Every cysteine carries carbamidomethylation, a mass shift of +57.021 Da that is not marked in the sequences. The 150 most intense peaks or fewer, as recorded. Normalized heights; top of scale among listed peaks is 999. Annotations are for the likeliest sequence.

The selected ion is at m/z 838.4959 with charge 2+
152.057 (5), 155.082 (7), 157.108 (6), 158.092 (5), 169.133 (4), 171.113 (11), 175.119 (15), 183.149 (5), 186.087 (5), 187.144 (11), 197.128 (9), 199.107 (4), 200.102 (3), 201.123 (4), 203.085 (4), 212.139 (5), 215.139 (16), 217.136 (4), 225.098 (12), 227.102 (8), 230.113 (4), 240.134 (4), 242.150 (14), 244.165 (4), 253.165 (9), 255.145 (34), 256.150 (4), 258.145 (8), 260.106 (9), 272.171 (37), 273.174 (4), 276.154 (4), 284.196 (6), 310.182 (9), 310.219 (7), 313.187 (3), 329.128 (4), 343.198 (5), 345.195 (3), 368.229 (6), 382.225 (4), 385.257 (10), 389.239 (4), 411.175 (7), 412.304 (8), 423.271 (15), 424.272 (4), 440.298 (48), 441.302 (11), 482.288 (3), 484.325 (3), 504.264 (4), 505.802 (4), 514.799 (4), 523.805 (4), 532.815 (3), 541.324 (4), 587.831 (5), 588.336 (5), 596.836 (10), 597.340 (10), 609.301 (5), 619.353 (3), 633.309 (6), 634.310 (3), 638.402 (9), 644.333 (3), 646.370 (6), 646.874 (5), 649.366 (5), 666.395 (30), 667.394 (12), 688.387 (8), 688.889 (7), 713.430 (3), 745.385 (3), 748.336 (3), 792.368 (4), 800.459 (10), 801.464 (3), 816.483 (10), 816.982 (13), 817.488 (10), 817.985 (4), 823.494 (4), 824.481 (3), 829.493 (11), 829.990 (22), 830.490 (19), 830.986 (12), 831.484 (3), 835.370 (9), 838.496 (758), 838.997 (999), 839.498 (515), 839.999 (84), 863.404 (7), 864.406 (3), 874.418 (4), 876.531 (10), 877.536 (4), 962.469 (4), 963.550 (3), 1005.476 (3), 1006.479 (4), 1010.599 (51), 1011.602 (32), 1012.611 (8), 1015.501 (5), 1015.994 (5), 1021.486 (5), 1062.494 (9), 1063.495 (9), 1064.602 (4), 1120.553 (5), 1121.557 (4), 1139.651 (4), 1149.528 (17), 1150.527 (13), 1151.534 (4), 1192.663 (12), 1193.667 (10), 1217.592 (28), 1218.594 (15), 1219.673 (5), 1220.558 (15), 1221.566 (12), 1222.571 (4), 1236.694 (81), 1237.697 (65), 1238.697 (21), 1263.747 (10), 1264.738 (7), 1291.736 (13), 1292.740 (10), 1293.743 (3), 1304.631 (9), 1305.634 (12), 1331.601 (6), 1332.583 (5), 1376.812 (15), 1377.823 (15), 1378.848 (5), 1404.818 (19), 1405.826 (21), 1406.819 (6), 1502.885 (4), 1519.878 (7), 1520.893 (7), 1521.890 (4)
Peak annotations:
- 175.119: y1 +R
- 272.171: y2 +P
- 385.257: y3 +I
- 484.325: y4 +V
- 713.430: y6 +TQ
- 800.459: y7 +S
- 1010.599: y9 +PI
- 505.802: y9^2
- 1139.651: y10 +E
- 1236.694: y11 +P
- 171.113: b2 +LG
- 284.196: b3 +L
- 440.298: b4 +R
- 666.395: b6 +PE
- 382.225: b7^2 +P
- 876.531: b8 +I
- 963.550: b9 +S
- 482.288: b9^2
- 1064.602: b10 +T
- 532.815: b10^2
- 1192.663: b11 +Q
- 596.836: b11^2
- 1291.736: b12 +V
- 646.370: b12^2
- 1404.818: b13 +I
- 157.108: y1-H2O
- 158.092: y1-NH3
- 255.145: y2-NH3
- 368.229: y3-NH3
- 1219.673: y11-NH3
- 688.387: y12-NH3^2
- 423.271: b4-NH3
- 649.366: b6-NH3
- 523.805: b10-H2O^2
- 587.831: b11-H2O^2
- 412.304: a4
- 638.402: a6
- 1263.747: a12
- 829.493: parent-H2O^2
- 829.990: parent-NH3^2
- 838.496: parent^2
- 199.107: PE-CO internal
- 201.123: IS internal
- 227.102: PE internal
- 230.113: TQ internal
- 256.150: y2-NH3 isotope
- 273.174: y2 isotope
- 424.272: b4-NH3 isotope
- 441.302: b4 isotope
- 588.336: b11-H2O^2 isotope
- 597.340: b11^2 isotope
- 646.874: b12^2 isotope
- 667.394: b6 isotope
- 688.889: y12-NH3^2 isotope
- 801.464: y7 isotope
- 830.490: parent-NH3^2 isotope
- 830.986: parent-NH3^2 2nd isotope
- 831.484: parent-NH3^2 3rd isotope
- 838.997: parent^2 isotope
- 839.498: parent^2 2nd isotope
- 839.999: parent^2 3rd isotope
- 877.536: b8 isotope
- 1011.602: y9 isotope
- 1012.611: y9 2nd isotope
- 1193.667: b11 isotope
- 1237.697: y11 isotope
- 1238.697: y11 2nd isotope
- 1292.740: b12 isotope
- 1293.743: b12 2nd isotope
- 1405.826: b13 isotope
- 1406.819: b13 2nd isotope
Assignment: LGLRPEPISTQVIPR (99%)
PTMs: none
Chemical formula: C75H130N22O21
Monoisotopic mass: 1674.9781 Da
Share of listed intensity explained: 85%
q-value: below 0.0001
Protein match: Adenylosuccinate lyase (purB, Q5LR27)
Species: Ruegeria pomeroyi
Order not shown by the fragments: L1-G2

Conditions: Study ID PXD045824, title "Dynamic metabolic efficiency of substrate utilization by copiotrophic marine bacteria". The study's record names Alteromonas macleodii and Ruegeria pomeroyi DSS-3. Proteolytic enzyme: trypsin. Note that the instrument was Orbitrap Fusion.